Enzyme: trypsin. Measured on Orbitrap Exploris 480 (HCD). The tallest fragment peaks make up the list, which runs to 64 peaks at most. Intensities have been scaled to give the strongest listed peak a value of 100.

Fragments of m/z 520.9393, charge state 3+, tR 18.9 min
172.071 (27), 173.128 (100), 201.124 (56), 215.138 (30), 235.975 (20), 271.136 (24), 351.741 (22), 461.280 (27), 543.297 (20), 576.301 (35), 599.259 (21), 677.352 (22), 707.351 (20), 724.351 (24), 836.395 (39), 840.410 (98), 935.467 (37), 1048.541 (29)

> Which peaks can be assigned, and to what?
461.280 [y4], 576.301 [y5 +D], 707.351 [y6 +M], 836.395 [y7 +E], 935.467 [y8 +V], 1048.541 [y9 +I], 724.351 [y13²⁺], 215.138 [a2]

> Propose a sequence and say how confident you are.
{"IENGVIVEMDGKTR": "firm"}

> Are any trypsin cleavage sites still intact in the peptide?
The chain stayed uncut after K12, which makes 1.

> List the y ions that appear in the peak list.
y4, y5, y6, y7, y8, y9 and y13.

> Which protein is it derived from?
Propanediol dehydratase large subunit PduC (pduC, A0A4P9C890), residues 43 to 56.

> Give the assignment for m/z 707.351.
m/z 707.351 is identified as y6, representing the last 6 residues (MDGKTR), charge 1+.